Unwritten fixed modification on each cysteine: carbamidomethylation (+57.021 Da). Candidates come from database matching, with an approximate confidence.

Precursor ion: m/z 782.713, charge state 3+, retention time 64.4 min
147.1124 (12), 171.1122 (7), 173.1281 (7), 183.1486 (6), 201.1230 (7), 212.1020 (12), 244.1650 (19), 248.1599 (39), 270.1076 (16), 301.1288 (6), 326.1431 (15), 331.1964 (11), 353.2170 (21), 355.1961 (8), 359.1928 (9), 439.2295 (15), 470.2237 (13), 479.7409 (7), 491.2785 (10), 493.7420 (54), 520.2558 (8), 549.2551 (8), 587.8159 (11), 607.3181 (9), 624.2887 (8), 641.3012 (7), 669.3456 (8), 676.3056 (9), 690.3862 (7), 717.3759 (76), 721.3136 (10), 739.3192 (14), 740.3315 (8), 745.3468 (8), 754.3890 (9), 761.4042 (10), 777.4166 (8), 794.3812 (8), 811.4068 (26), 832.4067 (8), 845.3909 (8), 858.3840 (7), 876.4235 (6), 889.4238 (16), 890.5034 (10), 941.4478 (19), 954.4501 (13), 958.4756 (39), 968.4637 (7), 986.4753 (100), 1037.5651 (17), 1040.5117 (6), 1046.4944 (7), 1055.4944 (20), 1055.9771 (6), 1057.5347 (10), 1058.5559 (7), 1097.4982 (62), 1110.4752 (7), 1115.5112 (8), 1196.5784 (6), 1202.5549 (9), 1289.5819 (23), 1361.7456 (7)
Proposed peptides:
* LPNNPAFGFVSSEPGDPEKDTK, confident, 98%
Elemental formula: C104H156N26O36 | Monoisotopic mass: 2345.1176 Da | Intensity explained: 70% | Bonds covered: 15 of 21 | Protein match: Microtubule cross-linking factor 2 (MTCL2, O94964) | Protein positions: 1191-1212 | Protein's organism: Homo sapiens | Measured neutral mass: 2345.117 Da
Interpreted peaks:
147.1124,y1
183.1486,a2
212.1020,int. PN
248.1599,y2
270.1076,int. PGD
326.1431,int. PNN
355.1961,int. PEK
359.1928,y6(2+)
439.2295,b4
470.2237,int. DPEK
491.2785,y4
493.7420,y9(2+)
520.2558,int. PAFGF
549.2551,y10-H2O(2+)
607.3181,b6
641.3012,int. PNNPAF
717.3759,y6
754.3890,b7
794.3812,b8-NH3
811.4068,b8
832.4067,y7
889.4238,y8
941.4478,b9-NH3
954.4501,y18(2+)
958.4756,b9
968.4637,y9-H2O
986.4753,y9
1040.5117,b10-NH3
1057.5347,b10
1097.4982,y10-H2O
1115.5112,y10
1202.5549,y11
1289.5819,y12

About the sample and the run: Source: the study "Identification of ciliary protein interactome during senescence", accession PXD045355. The sample originates from Homo sapiens. Conditions of this sample: strain: RPTEC/TERT1; material: renal proximal tubular epithelial cells; genotype: APEX2 only; extract: streptavidin enrichment of biotinylated proteins. The proteins had been digested by trypsin. Analysis was carried out on Q Exactive.